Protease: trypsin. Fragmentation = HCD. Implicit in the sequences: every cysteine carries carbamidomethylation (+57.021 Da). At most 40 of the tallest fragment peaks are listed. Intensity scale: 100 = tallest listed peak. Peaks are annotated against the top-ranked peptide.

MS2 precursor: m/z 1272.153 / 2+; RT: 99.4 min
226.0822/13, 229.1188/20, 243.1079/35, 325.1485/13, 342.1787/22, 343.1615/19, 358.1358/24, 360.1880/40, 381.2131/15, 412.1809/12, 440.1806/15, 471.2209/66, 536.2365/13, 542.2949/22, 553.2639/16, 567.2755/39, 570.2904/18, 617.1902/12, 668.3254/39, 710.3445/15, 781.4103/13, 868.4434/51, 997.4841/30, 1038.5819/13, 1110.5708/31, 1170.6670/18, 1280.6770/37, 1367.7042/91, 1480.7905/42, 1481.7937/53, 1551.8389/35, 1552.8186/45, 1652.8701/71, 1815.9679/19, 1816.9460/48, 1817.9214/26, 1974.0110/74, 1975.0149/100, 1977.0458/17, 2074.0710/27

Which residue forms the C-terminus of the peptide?
Lysine, written K.

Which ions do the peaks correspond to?
y3 381.2131; y5 567.2755; y6 668.3254; y7 781.4103; y8 868.4434; y9 997.4841; y10 1110.5708; y12 1280.6770; y13 1367.7042; y14 1480.7905; y15 1551.8389; y16 1652.8701; y19 1974.0110; b2 229.1188; b3 343.1615; b4 471.2209; b5 570.2904; b3-18 325.1485; b5-17 553.2639; b7-18 710.3445; a5 542.2949; internal-NQ 243.1079; internal-NQV 342.1787; internal-DNQ 358.1358; y14+i 1481.7937; y19+i 1975.0149

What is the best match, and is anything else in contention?
LDNQVGTYTAISGLLESLTGESFK
Confidence in the match: 0.99

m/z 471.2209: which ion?
The peak at m/z 471.2209 belongs to b4, i.e. the first 4 residues (LDNQ), charge 1+.

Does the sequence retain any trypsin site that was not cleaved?
Missed cleavages: none.

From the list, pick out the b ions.
b2, b3, b4 and b5.